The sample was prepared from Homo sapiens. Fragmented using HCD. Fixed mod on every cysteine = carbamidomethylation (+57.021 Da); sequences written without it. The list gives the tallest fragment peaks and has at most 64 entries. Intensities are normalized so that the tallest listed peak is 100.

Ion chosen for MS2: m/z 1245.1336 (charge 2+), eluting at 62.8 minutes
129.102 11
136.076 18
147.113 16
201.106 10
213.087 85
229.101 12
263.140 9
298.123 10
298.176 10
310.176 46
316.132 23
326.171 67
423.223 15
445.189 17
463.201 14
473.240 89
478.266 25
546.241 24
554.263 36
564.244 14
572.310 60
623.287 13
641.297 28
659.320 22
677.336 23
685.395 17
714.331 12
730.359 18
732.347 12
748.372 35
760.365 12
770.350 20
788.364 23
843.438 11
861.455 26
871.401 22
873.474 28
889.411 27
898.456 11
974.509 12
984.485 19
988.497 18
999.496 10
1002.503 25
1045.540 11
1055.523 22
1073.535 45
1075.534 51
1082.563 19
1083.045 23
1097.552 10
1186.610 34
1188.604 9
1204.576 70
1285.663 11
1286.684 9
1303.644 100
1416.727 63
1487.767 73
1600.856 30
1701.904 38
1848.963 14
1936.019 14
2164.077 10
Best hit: PDLPMSFTLAIVESDSTIVYYK
Certainty: confident
Chemical formula: C115H177N23O36S
Calculated mass: 2488.2447 Da
Order not fixed by the main ion series: P1-D2, S16-T17
Annotated peaks: [(1303.64, "y11"), (473.24, "y3"), (213.09, "b2"), (1487.77, "y13"), (1204.58, "y10"), (326.17, "b3"), (1416.73, "y12"), (572.31, "y4"), (1075.53, "y9"), (310.18, "y2"), (1073.54, "b10"), (1701.90, "y15"), (554.26, "b5"), (1186.61, "b11"), (1600.86, "y14"), (641.30, "b6"), (873.47, "y7"), (889.41, "b8"), (1002.50, "b9"), (788.36, "b7"), (677.34, "internal-PMSFTL"), (316.13, "internal-PMS"), (871.40, "b8-H2O"), (1055.52, "b10-H2O"), (770.35, "b7-H2O"), (1082.56, "y19(2+)"), (984.49, "b9-H2O"), (988.50, "y8"), (136.08, "imm Y"), (685.40, "y5"), (147.11, "y1"), (423.22, "b4"), (1848.96, "y16"), (1936.02, "y17"), (463.20, "internal-PMSF"), (623.29, "b6-H2O"), (229.10, "internal-PM"), (974.51, "a9"), (129.10, "y1-H2O"), (1045.54, "a10"), (298.12, "internal-PMS-H2O"), (298.18, "a3"), (2164.08, "y19"), (201.11, "internal-PM-CO"), (263.14, "internal-VY")]